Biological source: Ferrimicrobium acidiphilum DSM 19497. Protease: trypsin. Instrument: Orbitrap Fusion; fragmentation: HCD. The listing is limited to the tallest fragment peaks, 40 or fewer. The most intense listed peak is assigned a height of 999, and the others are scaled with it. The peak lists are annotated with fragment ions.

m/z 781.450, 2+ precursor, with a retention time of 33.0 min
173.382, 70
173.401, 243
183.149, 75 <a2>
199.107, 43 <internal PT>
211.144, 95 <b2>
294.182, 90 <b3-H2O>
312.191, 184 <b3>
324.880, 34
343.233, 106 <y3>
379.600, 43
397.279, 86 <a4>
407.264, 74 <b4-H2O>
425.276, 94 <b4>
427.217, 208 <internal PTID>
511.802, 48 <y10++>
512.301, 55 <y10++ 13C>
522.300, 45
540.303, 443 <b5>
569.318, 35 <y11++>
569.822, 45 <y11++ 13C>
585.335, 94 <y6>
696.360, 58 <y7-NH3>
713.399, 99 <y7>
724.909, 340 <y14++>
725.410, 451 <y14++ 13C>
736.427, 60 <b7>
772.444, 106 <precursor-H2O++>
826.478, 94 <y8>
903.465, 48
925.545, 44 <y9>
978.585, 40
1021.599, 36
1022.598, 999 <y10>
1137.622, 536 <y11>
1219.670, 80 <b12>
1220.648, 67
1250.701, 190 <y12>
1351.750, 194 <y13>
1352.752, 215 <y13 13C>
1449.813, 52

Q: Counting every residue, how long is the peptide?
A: Length: 15 residues.

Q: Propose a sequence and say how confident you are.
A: LPTIDPVIQGANPVK, very high

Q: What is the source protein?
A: L,D-transpeptidase catalytic domain (FEAC_13390, A0A0D8FX41), residues 249 to 263.